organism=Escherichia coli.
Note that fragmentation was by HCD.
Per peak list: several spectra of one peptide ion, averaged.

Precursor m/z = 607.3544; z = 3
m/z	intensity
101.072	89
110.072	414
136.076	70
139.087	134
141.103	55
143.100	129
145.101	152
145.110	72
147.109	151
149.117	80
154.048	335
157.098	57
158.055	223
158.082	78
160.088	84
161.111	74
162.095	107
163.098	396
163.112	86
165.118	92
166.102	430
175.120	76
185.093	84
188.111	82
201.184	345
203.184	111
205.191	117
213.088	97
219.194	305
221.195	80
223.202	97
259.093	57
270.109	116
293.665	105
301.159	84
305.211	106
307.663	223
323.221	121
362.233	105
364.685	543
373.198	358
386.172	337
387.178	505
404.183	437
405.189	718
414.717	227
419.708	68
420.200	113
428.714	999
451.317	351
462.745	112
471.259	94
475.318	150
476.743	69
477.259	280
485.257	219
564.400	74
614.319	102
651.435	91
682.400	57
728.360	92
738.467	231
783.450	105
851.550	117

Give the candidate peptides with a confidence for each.
  (itraq8)-GDHNQLISSIK(itraq8) [99%]

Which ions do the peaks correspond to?
428.714 (b5 2+); 364.685 (b4 2+); 110.072 (imm(H)); 451.317 (y1); 477.259 (b2); 738.467 (y4); 307.663 (b3 2+); 485.257 (b6 2+); 851.550 (y5); 420.200 (b5-NH3 2+); 305.211 (tag ion); 362.233 (b1); 614.319 (b3); 728.360 (b4); 651.435 (y3); 101.072 (imm(Q)); 564.400 (y2); 476.743 (b6-NH3 2+); 419.708 (b5-H2O 2+)

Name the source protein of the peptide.
Hydroxyacylglutathione hydrolase GloC (gloC, P75849), residues 166 to 176.

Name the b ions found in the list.
b1, b2, b3, b4, b5 and b6.